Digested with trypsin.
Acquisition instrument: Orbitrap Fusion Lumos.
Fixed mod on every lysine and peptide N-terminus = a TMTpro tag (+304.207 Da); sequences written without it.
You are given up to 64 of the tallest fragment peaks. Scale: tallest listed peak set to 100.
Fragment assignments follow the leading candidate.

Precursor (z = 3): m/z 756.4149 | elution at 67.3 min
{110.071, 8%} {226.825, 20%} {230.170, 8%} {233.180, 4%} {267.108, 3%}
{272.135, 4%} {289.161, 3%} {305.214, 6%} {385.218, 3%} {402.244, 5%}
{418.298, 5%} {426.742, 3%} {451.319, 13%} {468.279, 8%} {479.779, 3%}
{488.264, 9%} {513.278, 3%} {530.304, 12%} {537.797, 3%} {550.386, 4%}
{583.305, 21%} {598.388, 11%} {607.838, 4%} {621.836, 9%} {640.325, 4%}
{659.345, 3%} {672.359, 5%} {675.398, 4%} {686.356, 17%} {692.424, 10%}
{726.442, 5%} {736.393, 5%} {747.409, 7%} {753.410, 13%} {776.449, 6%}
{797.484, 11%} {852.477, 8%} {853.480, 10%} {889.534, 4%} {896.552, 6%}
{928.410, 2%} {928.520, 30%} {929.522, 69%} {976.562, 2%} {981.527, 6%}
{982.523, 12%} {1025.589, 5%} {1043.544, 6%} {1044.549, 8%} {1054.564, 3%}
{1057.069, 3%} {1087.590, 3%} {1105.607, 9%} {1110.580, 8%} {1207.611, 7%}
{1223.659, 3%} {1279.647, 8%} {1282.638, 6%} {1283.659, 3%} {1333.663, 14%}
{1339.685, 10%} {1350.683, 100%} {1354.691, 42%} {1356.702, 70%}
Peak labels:
110.071 → immonium H
305.214 → tag ion
418.298 → b1
451.319 → y1
598.388 → y2
621.836 → b9^2+
675.398 → b4
686.356 → b10^2+
726.442 → y3
776.449 → b5
797.484 → y4
889.534 → b6
896.552 → y5
976.562 → b7
1025.589 → y6
1087.590 → b8-H2O
1105.607 → b8
Plausible peptides:
- LAGETLSEHEVAQFK [90%]
Modified residues: only the fixed ones
Chemical formula: C89[13C]14H165N21[15N]4O31
Cleavages seen: 12 of 14
Measured neutral mass: 2266.223 Da
Order not shown by the fragments: A2-E4